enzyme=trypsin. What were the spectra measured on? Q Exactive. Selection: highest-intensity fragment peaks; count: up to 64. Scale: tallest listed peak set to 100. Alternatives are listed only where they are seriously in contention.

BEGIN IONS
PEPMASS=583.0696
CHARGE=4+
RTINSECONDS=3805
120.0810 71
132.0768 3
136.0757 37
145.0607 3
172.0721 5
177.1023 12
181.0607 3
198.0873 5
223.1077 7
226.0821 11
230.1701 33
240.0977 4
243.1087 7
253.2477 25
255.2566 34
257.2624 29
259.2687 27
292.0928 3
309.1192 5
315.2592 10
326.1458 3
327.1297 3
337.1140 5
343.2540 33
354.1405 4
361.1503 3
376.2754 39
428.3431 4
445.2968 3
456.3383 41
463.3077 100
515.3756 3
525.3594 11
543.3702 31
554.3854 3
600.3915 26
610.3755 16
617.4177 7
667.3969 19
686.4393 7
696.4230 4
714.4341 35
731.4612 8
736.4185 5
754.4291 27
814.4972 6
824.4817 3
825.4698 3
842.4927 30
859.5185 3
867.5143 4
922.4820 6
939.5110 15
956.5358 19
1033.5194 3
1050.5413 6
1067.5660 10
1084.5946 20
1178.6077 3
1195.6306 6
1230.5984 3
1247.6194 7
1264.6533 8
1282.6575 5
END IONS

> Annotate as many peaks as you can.
120.08 F immonium; 136.08 Y immonium; 145.06 internal SG; 172.07 internal GN; 230.17 whole tag; 243.11 internal NQ; 315.26 a1; 343.25 b1; 376.28 y1; 428.34 a2; 445.30 y2-H2O; 456.34 b2; 463.31 y2; 515.38 a3; 525.36 b3-H2O; 543.37 b3; 600.39 b4; 610.38 y3; 667.40 y4; 686.44 a5; 696.42 b5-H2O; 714.43 b5; 736.42 y5-H2O; 754.43 y5; 814.50 a6; 824.48 b6-H2O; 825.47 b6-NH3; 842.49 b6; 867.51 y6; 939.51 b7-NH3; 956.54 b7; 1067.57 b8-NH3; 1084.59 b8; 1195.63 b9-NH3; 1282.66 b10-NH3

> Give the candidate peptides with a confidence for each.
(tmt)-LLSGNQNQQSYLSGFSK(tmt) (99%)

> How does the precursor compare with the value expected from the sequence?
theoretical_mz=583.0693; error=+0.6 ppm.